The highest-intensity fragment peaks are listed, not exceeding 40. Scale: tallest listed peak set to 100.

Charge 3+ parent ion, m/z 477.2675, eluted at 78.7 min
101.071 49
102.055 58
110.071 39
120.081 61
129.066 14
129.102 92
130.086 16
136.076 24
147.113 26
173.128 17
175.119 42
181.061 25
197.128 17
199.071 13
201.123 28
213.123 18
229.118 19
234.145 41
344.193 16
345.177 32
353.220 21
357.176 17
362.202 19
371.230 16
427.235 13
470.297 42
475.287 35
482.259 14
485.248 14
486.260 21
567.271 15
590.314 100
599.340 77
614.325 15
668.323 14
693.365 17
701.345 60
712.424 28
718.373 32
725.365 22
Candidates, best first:
1) KLEVQ[Deamidated]LQDLQSK | secure, 99%
Formula: C62H108N16O22; Cleavages seen: 9 of 11; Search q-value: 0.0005; From protein: Myosin-11 (Myh11, O08638); Taxon: Mus musculus; Residues the ladder does not order: K1-E3
Labelled peaks: immonium Q = 101.07 | immonium E = 102.06 | y1-H2O = 129.10 | y1-NH3 = 130.09 | y1 = 147.11 | internal EV-CO = 201.12 | internal EV = 229.12 | y2 = 234.15 | y3-H2O = 344.19 | y3-NH3 = 345.18 | b3-H2O = 353.22 | internal LQD = 357.18 | y3 = 362.20 | b3 = 371.23 | b4 = 470.30 | y4 = 475.29 | y5 = 590.31 | b5 = 599.34 | y6-NH3 = 701.35 | b6 = 712.42 | y6 = 718.37

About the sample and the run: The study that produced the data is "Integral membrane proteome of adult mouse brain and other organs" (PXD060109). Sample organism: Mus musculus. Sample conditions: genotype: wild type; material: bladder; extract: integral membrane fraction (carbonate-extracted); time: adult. Digestion of the proteins employed trypsin.